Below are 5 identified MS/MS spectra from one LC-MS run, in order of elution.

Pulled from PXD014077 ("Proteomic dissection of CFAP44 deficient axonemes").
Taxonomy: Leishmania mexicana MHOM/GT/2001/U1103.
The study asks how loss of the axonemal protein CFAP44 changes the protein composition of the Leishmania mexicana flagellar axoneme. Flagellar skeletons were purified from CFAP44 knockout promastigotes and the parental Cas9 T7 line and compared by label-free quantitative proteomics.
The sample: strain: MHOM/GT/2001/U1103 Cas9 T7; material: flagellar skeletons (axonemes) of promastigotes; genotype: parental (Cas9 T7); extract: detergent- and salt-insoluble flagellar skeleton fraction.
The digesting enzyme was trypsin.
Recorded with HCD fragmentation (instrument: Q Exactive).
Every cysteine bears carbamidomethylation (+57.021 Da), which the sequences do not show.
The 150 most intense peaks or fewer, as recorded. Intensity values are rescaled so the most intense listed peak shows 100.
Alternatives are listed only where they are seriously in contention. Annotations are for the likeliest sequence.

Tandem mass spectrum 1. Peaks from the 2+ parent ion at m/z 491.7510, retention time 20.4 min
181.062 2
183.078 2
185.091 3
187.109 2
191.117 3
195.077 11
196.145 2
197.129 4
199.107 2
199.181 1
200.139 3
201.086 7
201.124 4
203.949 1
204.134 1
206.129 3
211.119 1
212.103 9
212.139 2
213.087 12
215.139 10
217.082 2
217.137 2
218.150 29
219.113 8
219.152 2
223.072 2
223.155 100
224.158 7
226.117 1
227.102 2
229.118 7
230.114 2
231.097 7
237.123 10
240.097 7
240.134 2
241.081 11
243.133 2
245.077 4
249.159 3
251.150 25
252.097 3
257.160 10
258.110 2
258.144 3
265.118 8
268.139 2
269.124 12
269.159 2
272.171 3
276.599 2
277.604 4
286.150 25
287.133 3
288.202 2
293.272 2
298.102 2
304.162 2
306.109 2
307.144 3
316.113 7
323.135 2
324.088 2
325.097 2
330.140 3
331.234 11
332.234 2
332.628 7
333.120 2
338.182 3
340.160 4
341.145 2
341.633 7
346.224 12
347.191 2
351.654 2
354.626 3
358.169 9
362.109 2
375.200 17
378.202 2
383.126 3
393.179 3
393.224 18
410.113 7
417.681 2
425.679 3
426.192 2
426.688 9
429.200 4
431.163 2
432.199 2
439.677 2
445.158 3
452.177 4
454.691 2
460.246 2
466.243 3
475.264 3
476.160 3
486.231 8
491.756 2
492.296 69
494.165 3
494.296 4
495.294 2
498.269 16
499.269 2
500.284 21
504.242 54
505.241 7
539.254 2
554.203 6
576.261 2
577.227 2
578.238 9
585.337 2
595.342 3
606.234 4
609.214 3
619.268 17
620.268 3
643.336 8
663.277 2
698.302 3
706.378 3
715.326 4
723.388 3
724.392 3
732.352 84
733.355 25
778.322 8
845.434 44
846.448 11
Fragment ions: 304.162 y2 +ER; 375.200 y3 +A; 504.242 y4 +E; 619.268 y5 +D; 732.352 y6 +L; 845.434 y7 +I; 251.150 b2 +HI; 240.134 b4++ +LD; 286.150 y2-H2O; 287.133 y2-NH3; 358.169 y3-NH3; 486.231 y4-H2O; 715.326 y6-NH3; 346.224 b3-H2O; 223.155 a2; 183.078 internal-EA-H2O; 201.086 internal-EA; 201.124 internal-LD-CO; 217.082 internal-DE-CO; 229.118 internal-LD; 245.077 internal-DE; 298.102 internal-DEA-H2O; 316.113 internal-DEA; 429.200 internal-LDEA; 445.158 internal-DEAE; 224.158 a2 iso1; 505.241 y4 iso1; 620.268 y5 iso1; 733.355 y6 iso1
What it could be: {"HILDEAER": "firm, 99%"}

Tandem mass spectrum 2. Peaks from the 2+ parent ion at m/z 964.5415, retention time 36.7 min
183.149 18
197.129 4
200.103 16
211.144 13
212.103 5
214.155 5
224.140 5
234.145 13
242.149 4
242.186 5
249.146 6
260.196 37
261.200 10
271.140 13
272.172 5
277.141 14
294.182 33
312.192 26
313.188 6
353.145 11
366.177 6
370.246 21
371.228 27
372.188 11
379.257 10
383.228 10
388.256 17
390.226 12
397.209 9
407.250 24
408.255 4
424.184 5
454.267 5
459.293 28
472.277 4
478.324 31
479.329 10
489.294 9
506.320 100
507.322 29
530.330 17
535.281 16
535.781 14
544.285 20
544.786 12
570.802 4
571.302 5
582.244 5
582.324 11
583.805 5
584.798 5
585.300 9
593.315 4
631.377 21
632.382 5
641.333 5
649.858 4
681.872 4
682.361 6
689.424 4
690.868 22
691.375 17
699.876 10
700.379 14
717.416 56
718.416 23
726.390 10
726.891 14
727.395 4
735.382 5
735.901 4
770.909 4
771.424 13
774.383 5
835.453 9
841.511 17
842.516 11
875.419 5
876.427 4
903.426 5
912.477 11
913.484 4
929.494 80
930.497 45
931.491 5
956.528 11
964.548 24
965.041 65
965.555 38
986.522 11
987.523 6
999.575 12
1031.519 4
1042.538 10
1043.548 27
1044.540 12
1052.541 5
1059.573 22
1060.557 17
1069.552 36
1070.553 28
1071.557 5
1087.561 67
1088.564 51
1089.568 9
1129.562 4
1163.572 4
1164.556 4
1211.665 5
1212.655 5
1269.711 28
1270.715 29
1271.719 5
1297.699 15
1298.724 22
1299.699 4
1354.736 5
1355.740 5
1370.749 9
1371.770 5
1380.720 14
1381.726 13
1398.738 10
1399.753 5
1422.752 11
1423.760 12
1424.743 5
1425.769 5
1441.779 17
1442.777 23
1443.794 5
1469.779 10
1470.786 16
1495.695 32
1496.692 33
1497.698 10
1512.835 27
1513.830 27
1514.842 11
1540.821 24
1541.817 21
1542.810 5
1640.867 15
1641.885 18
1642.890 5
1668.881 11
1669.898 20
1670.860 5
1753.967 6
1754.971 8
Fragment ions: 260.196 y2 +LK; 388.256 y3 +Q; 459.293 y4 +A; 530.330 y5 +A; 631.377 y6 +T; 841.511 y8 +PI; 999.575 y10 +GT; 1211.665 y12 +PD; 1422.752 y14 +PN; 407.250 b3 +RHI; 506.320 b4 +V; 717.416 b6 +PN; 929.494 b8 +PD; 986.522 b9 +G; 1087.561 b10 +T; 544.285 b10++; 1297.699 b12 +PI; 1398.738 b13 +T; 699.876 b13++; 1469.779 b14 +A; 1540.821 b15 +A; 770.909 b15++; 1668.881 b16 +Q; 242.186 y2-H2O; 370.246 y3-H2O; 371.228 y3-NH3; 1753.967 y17-H2O; 277.141 b2-NH3; 390.226 b3-NH3; 489.294 b4-NH3; 912.477 b8-NH3; 1069.552 b10-H2O; 535.281 b10-H2O++; 583.805 b11-H2O++; 1380.720 b13-H2O; 690.868 b13-H2O++; 726.390 b14-H2O++; 726.891 b14-NH3++; 379.257 a3; 478.324 a4; 689.424 a6; 1059.573 a10; 1269.711 a12; 1370.749 a13; 1441.779 a14; 1512.835 a15; 183.149 internal-PI-CO; 197.129 internal-VP; 200.103 internal-AQ; 211.144 internal-PI; 212.103 internal-PN; 214.155 internal-QL-CO; 242.149 internal-QL; 271.140 internal-AAQ; 294.182 internal-TPI-H2O; 312.192 internal-TPI; 313.188 internal-AQL; 372.188 internal-TAAQ; 383.228 internal-PITA; 424.184 internal-PNPD; 454.267 internal-PITAA; 582.324 internal-PITAAQ; 261.200 y2 iso1; 408.255 b3 iso1; 479.329 a4 iso1; 507.322 b4 iso1; 535.781 b10-H2O++ iso1; 544.786 b10++ iso1; 632.382 y6 iso1; 691.375 b13-H2O++ iso1; 700.379 b13++ iso1; 718.416 b6 iso1; 727.395 b14-NH3++ iso1; 842.516 y8 iso1; 913.484 b8-NH3 iso1; 930.497 b8 iso1; 987.523 b9 iso1; 1070.553 b10-H2O iso1; 1071.557 b10-H2O iso2; 1088.564 b10 iso1; 1089.568 b10 iso2; 1270.715 a12 iso1; 1271.719 a12 iso2; 1381.726 b13-H2O iso1; 1399.753 b13 iso1; 1423.760 y14 iso1; 1442.777 a14 iso1; 1470.786 b14 iso1; 1513.830 a15 iso1; 1514.842 a15 iso2; 1541.817 b15 iso1; 1542.810 b15 iso2; 1669.898 b16 iso1; 1754.971 y17-H2O iso1
What it could be: {"RHIVPNPDGTPITAAQLK": "firm, 99%"}

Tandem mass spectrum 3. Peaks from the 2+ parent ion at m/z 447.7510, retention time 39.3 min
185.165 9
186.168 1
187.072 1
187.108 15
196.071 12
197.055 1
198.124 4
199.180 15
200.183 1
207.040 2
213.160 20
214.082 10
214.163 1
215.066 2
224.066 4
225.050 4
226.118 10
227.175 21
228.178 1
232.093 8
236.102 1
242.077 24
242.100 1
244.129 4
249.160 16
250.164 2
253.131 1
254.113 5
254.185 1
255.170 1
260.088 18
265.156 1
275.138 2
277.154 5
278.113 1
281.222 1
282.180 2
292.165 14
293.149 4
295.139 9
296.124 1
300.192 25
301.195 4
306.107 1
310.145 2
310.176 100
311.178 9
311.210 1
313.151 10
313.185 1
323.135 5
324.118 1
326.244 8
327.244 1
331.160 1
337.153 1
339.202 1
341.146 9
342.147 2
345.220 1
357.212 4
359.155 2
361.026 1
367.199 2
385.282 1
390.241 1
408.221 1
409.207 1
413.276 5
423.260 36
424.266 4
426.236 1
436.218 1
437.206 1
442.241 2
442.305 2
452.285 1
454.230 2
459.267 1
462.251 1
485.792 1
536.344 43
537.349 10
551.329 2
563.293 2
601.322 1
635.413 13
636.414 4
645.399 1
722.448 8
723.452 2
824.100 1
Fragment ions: 310.176 y2 +YK; 423.260 y3 +L; 536.344 y4 +L; 635.413 y5 +V; 722.448 y6 +S; 390.241 y7++ +G; 260.088 b3 +DGS; 359.155 b4 +V; 292.165 y2-H2O; 293.149 y2-NH3; 242.077 b3-H2O; 341.146 b4-H2O; 454.230 b5-H2O; 232.093 a3; 331.160 a4; 185.165 internal-VL-CO; 187.108 internal-SV; 199.180 internal-LL-CO; 213.160 internal-VL; 226.118 internal-GSV-H2O; 227.175 internal-LL; 244.129 internal-GSV; 249.160 internal-LY-CO; 277.154 internal-LY; 282.180 internal-SVL-H2O; 300.192 internal-SVL; 326.244 internal-VLL; 357.212 internal-GSVL; 413.276 internal-SVLL; 186.168 internal-VL-CO iso1; 200.183 internal-LL-CO iso1; 214.163 internal-VL iso1; 228.178 internal-LL iso1; 250.164 internal-LY-CO iso1; 301.195 internal-SVL iso1; 311.178 y2 iso1; 327.244 internal-VLL iso1; 342.147 b4-H2O iso1; 424.266 y3 iso1; 537.349 y4 iso1; 636.414 y5 iso1; 723.452 y6 iso1
What it could be: {"DGSVLLYK": "firm, 99%"}

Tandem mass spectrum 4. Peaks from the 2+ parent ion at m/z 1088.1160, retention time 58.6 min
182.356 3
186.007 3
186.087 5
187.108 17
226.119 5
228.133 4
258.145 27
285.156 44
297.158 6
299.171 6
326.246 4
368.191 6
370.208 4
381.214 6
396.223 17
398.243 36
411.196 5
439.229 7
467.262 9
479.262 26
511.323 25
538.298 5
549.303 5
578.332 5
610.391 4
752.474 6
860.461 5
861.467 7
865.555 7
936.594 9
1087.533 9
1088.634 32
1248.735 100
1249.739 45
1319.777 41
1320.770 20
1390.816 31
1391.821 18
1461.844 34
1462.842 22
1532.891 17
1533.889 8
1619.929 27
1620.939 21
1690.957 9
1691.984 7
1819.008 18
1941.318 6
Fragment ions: 752.474 y6; 865.555 y7 +L; 936.594 y8 +A; 1248.735 y11 +PQS; 1319.777 y12 +A; 1390.816 y13 +A; 1461.844 y14 +A; 1532.891 y15 +A; 1619.929 y16 +S; 1690.957 y17 +A; 1819.008 y19 +GA; 187.108 b2 +SV; 258.145 b3 +A; 396.223 b5-H2O; 467.262 b6-H2O; 538.298 b7-H2O; 226.119 internal-PQ; 228.133 internal-AVG; 285.156 internal-AAAA; 297.158 internal-APQ; 299.171 internal-AVGA; 368.191 internal-AAPQ; 1249.739 y11 iso1; 1320.770 y12 iso1; 1391.821 y13 iso1; 1462.842 y14 iso1; 1533.889 y15 iso1; 1620.939 y16 iso1
What it could be: {"SVAVGAASAAAAPQSALHTLILR": "firm, 99%"}

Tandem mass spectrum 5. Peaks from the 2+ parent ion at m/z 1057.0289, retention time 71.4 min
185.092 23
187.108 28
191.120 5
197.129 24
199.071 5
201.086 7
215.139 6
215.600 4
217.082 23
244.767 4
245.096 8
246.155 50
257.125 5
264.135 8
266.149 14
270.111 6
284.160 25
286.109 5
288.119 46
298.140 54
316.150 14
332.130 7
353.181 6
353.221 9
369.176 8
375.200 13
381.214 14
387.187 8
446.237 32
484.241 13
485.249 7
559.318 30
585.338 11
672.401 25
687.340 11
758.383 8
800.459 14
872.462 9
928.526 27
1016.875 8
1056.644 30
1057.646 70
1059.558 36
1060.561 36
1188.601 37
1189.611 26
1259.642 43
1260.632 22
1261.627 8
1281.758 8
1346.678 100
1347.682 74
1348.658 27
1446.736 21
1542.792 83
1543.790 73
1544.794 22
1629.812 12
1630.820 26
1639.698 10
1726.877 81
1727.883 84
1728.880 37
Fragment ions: 246.155 y2 +AR; 375.200 y3 +E; 446.237 y4 +A; 559.318 y5 +L; 672.401 y6 +L; 800.459 y7 +Q; 928.526 y8 +Q; 1059.558 y9 +M; 1188.601 y10 +E; 1259.642 y11 +A; 1346.678 y12 +S; 1542.792 y14 +PV; 1629.812 y15 +S; 1726.877 y16 +P; 187.108 b2 +VS; 316.150 b3 +E; 387.187 b4 +A; 484.241 b5 +P; 298.140 b3-H2O; 369.176 b4-H2O; 185.092 internal-PS; 197.129 internal-PV; 199.071 internal-SE-H2O; 201.086 internal-EA; 217.082 internal-SE; 257.125 internal-QQ; 266.149 internal-SPV-H2O; 284.160 internal-SPV; 288.119 internal-SEA; 332.130 internal-AEM; 353.181 internal-APSP; 381.214 internal-PSPV; 485.249 b5 iso1; 1060.561 y9 iso1; 1189.611 y10 iso1; 1347.682 y12 iso1; 1543.790 y14 iso1; 1544.794 y14 iso2; 1727.883 y16 iso1; 1728.880 y16 iso2
What it could be: {"VSEAPSPVSAEMQQLLAEAR": "good, 90%"}